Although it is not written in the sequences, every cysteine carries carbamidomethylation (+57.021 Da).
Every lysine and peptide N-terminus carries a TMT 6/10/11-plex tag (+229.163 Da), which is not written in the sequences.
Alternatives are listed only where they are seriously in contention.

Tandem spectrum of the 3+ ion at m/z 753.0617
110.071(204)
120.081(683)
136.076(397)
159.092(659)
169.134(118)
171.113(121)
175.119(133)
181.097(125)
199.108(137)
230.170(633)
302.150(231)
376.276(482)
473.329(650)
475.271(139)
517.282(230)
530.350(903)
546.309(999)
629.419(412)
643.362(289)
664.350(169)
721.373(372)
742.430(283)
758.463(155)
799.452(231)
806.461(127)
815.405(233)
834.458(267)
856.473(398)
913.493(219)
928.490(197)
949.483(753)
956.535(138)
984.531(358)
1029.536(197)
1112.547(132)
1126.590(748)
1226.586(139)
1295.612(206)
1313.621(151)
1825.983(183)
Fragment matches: 120.081 -> immonium F | 159.092 -> immonium W | 171.113 -> internal PT-CO | 181.097 -> internal PT-H2O | 199.108 -> internal PT | 230.170 -> intact tag | 302.150 -> y(2) | 475.271 -> b(3) | 546.309 -> b(4) | 643.362 -> b(5) | 742.430 -> b(6) | 799.452 -> b(7) | 815.405 -> y(6) | 856.473 -> b(8) | 913.493 -> b(9) | 928.490 -> y(7) | 956.535 -> a(10) | 984.531 -> b(10) | 1029.536 -> y(8) | 1126.590 -> y(9)
Rank 1: GSTAPVGGGAFPTIVEREPW, firm, 99%
Modifications: only the fixed ones
Chemical formula: C100[13C]4H158N25[15N]O30
Mass error: -4.8 ppm
Share of listed intensity explained: 53%
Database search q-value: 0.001
From protein: Protein disulfide-isomerase A6 (PDIA6, Q15084)
Position in protein: 393-412
Cleavage: one end was not made by the enzyme
Residues whose order the peaks leave open: G1-T3, V15-E18, P19-W20
Likely also present: GTEFGIDYNSWEVGPK (3+, m/z 753.06): 376.276 -> y(1) | 473.329 -> y(2) | 517.282 -> b(3) | 530.350 -> y(3) | 629.419 -> y(4) | 664.350 -> b(4) | 721.373 -> b(5) | 758.463 -> y(5) | 834.458 -> b(6) | 949.483 -> b(7) | 1112.547 -> b(8) | 1226.586 -> b(9) | 1313.621 -> b(10)

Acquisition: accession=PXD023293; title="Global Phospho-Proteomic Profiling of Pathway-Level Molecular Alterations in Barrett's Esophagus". The material is from Homo sapiens. Sample details: material: esophageal biopsy; multiplexed: Barrett's esophagus, paired adjacent normal and non-Barrett's control biopsies. Proteolytic enzyme: trypsin. Instrument used: Q Exactive HF-X. These are deconvoluted peaks, so an ion of higher charge, the precursor included, can appear at its 1+ m/z.